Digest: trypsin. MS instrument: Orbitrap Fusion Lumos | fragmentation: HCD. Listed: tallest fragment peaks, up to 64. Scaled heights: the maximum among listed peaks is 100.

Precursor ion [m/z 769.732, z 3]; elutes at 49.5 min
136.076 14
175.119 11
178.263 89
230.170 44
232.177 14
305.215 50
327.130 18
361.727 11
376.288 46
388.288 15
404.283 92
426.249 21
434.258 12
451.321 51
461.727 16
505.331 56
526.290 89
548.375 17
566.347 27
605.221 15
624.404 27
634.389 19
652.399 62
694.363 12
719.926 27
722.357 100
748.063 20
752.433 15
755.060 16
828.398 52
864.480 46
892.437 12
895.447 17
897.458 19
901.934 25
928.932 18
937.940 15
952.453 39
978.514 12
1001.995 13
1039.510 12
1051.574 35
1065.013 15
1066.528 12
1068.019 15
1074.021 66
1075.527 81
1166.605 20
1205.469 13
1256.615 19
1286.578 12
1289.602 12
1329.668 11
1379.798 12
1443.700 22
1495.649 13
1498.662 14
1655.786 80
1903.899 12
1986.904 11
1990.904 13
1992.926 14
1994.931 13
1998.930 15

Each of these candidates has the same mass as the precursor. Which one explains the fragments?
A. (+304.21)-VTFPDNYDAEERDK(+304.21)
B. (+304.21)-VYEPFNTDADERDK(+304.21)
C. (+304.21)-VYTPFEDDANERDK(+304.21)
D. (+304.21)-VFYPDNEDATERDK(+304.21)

A. Matching the b and y ions to the spectrum gives 22 for A, 8 for B, 8 for C and 8 for D.

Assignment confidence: 99%
Assignments: imm(Y) at 136.076 | whole tag at 305.215 | internal PDN at 327.130 | y3++ at 361.727 | a1+ at 376.288 | b1+ at 404.283 | y4++ at 426.249 | y1+ at 451.321 | b2+ at 505.331 | y6++ at 526.290 | y2+ at 566.347 | internal PDNYD at 605.221 | a3+ at 624.404 | b3-H2O+ at 634.389 | b3+ at 652.399 | y9++ at 722.357 | y11++ at 828.398 | b5+ at 864.480 | y12++ at 901.934 | b13++ at 928.932 | y13++ at 952.453 | b6+ at 978.514 | y6+ at 1051.574 | y7+ at 1166.605 | b8+ at 1256.615 | y8+ at 1329.668 | y9+ at 1443.700 | y11+ at 1655.786 | y13+ at 1903.899